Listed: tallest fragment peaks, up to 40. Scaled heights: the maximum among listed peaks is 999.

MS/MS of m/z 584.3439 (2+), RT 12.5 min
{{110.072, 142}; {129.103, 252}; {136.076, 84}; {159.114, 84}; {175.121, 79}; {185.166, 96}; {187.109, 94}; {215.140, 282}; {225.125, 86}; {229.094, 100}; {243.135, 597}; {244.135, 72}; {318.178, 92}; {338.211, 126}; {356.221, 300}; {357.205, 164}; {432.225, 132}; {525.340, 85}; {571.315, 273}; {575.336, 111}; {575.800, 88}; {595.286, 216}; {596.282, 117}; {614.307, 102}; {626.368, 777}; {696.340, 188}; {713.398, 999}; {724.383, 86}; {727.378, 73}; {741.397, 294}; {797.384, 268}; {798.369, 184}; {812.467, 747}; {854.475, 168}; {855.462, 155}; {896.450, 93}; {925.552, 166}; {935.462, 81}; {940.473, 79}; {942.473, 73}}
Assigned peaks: 129.103 y_1-H2O, 159.114 int(VS-CO), 187.109 int(VS), 215.140 a_2, 225.125 b_2-H2O, 243.135 b_2, 338.211 b_3-H2O, 356.221 b_3, 357.205 y_6²⁺, 575.336 p-H2O²⁺, 626.368 y_5, 713.398 y_6, 812.467 y_7, 925.552 y_8
Proposed peptide: ELIVSPPERK 0.90
Modified residues: none; Intensity explained: 58%; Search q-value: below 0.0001; Source protein: CBS domain protein (DEACI_1908, A0A8S0WND8); Residues: 340-349; Species: Acididesulfobacillus acetoxydans; Observed mass: 1166.673 Da
Probably mixed in: NNTKPSVIVTTYNNGK/3 at m/z 583.98, with 229.094 b_2, 318.178 y_3, 432.225 y_4, 595.286 y_5, 696.340 y_6, 741.397 b_7, 797.384 y_7, 854.475 b_8, 896.450 y_8

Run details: The sample was prepared from Acididesulfobacillus acetoxydans. Sample conditions: strain: DSM 29876; material: cells; medium: anoxic basal medium with glycerol and yeast extract; time: mid-exponential phase; treatment: nitrate as electron acceptor (20 mM nitrate). Digestion of the proteins employed trypsin. Spectra were acquired by HCD fragmentation; the instrument was Orbitrap Exploris 480.